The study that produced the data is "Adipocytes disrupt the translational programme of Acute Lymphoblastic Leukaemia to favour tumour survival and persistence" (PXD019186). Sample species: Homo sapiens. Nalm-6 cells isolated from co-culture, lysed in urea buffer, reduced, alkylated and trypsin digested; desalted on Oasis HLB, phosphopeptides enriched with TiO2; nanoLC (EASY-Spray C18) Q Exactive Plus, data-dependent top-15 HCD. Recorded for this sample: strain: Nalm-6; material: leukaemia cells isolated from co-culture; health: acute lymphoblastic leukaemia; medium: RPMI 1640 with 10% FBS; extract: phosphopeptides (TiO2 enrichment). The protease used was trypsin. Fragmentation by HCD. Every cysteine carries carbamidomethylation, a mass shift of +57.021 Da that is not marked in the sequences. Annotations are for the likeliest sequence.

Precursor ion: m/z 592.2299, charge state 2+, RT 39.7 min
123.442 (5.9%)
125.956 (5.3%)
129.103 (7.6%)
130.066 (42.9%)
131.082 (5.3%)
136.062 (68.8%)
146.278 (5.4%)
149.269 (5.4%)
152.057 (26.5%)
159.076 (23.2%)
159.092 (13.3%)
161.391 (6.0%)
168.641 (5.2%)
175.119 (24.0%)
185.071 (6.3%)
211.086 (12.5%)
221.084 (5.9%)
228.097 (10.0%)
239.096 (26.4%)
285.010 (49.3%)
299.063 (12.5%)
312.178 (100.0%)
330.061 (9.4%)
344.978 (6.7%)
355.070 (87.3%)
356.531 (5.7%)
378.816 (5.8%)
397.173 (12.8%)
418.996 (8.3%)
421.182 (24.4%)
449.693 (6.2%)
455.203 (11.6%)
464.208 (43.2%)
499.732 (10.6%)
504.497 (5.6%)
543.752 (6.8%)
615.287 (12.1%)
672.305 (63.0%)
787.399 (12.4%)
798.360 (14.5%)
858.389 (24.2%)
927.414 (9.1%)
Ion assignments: 175.119 y1+ +R, 312.178 y2+ +H, 615.287 y5+ +STD, 672.305 y6+ +G, 858.389 y7+ +W, 159.076 b2+ +SA, 421.182 y7-NH3++, 927.414 y8-H3PO4+, 464.208 y8-H3PO4++, 499.732 y9-H3PO4++, 228.097 b3-H3PO4+, 131.082 a2+, 159.092 Imm-W
Peptide: SAS(ph)WGSTDHR
Reliability: 0.99
Formula: C45H67N16O20P; Theoretical neutral mass: 1182.4455 Da; Error: -0.2 ppm; Matched intensity: 43%; Bond coverage: 6 of 9; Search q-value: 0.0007; Protein match: Protein FAM117A (FAM117A, Q9C073); Residues: 143-152; Protein's organism: Homo sapiens; Observed mass: 1182.445 Da; Stretches of unproven order: S1-A2, S6-D8